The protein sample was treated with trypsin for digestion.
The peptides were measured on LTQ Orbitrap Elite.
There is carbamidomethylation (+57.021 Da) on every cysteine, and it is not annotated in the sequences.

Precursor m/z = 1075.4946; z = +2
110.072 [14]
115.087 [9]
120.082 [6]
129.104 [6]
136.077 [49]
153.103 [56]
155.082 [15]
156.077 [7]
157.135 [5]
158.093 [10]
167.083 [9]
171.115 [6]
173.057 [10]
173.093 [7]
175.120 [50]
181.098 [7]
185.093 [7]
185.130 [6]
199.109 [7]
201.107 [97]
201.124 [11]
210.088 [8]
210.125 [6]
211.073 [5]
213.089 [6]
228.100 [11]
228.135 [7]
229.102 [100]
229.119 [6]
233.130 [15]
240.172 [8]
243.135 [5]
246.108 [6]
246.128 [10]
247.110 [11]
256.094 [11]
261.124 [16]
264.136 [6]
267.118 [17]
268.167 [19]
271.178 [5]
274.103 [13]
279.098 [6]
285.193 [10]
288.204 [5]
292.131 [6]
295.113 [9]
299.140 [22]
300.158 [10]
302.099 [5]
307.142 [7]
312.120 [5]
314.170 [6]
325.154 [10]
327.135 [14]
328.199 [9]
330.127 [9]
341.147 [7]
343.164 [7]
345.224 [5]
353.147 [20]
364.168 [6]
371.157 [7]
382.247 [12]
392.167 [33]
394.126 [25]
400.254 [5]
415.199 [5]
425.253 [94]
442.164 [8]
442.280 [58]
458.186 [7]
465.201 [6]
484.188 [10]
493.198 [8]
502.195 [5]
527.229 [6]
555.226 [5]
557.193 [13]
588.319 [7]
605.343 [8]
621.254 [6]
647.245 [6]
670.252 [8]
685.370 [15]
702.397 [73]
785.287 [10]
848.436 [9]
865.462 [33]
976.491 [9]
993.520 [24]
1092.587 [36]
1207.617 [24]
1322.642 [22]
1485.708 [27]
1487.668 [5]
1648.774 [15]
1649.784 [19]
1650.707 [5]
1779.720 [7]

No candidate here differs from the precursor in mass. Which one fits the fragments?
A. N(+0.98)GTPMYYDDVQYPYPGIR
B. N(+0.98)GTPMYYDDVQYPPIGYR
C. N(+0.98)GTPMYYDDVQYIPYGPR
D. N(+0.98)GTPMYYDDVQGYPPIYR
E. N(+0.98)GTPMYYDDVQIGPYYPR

Best fit: A
Per candidate, the matched b and y ions number 17 for A, 14 for B, 13 for C, 12 for D and 12 for E.

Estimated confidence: very strong
Annotated peaks:
- 175.120: y_1
- 288.204: y_2
- 345.224: y_3
- 442.280: y_4
- 605.343: y_5
- 702.397: y_6
- 865.462: y_7
- 993.520: y_8
- 1092.587: y_9
- 1207.617: y_10
- 1322.642: y_11
- 1485.708: y_12
- 1648.774: y_13
- 173.057: b_2
- 274.103: b_3
- 371.157: b_4
- 502.195: b_5
- 158.093: y_1-NH3
- 271.178: y_2-NH3
- 328.199: y_3-NH3
- 425.253: y_4-NH3
- 588.319: y_5-NH3
- 685.370: y_6-NH3
- 848.436: y_7-NH3
- 976.491: y_8-NH3
- 256.094: b_3-H2O
- 353.147: b_4-H2O
- 484.188: b_5-H2O
- 246.108: a_3
- 343.164: a_4
- 155.082: internal PG
- 171.115: internal GI
- 181.098: internal TP-H2O
- 199.109: internal TP
- 201.107: internal PM-CO
- 228.135: internal VQ
- 229.102: internal PM
- 233.130: internal YP-CO
- 261.124: internal YP
- 264.136: internal QY-CO
- 267.118: internal MY-CO
- 268.167: internal PGI
- 279.098: internal YD
- 292.131: internal QY
- 295.113: internal MY
- 299.140: internal YY-CO
- 327.135: internal YY
- 392.167: internal PMY
- 394.126: internal YDD
- 415.199: internal PYPG
- 442.164: internal YYD
- 493.198: internal YDDV
- 557.193: internal YYDD
- 785.287: internal PMYYDD
- 136.077: imm. Y
- 1649.784: y_13 M+1